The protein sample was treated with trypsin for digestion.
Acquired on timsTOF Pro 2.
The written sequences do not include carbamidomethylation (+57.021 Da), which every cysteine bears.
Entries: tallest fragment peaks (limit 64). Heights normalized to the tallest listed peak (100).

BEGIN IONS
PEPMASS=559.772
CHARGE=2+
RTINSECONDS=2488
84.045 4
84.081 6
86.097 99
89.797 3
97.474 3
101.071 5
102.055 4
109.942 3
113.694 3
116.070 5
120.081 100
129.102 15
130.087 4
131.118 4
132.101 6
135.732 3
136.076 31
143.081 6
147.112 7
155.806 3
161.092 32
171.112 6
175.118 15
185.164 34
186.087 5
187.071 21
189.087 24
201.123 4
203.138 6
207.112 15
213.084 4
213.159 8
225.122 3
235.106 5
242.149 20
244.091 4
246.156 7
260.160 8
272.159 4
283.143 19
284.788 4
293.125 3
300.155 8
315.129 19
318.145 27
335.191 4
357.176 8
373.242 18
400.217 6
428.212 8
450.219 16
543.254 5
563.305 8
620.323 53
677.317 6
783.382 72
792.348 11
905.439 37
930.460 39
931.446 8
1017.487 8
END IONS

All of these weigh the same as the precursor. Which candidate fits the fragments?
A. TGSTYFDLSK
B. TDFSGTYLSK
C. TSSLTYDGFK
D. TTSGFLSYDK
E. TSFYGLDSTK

TSFYGLDSTK, listed as E.

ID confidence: very high
Peak annotations: [(84.081, "K-NH3 immonium"), (86.097, "L/I immonium"), (120.081, "F immonium"), (129.102, "y1-H2O"), (130.087, "y1-NH3"), (136.076, "Y immonium"), (147.112, "y1"), (161.092, "a2"), (171.112, "internal GL"), (189.087, "b2"), (207.112, "internal SF-CO"), (235.106, "internal SF"), (318.145, "b3-H2O"), (335.191, "y3"), (450.219, "y4"), (563.305, "y5"), (620.323, "y6"), (783.382, "y7"), (930.460, "y8"), (1017.487, "y9")]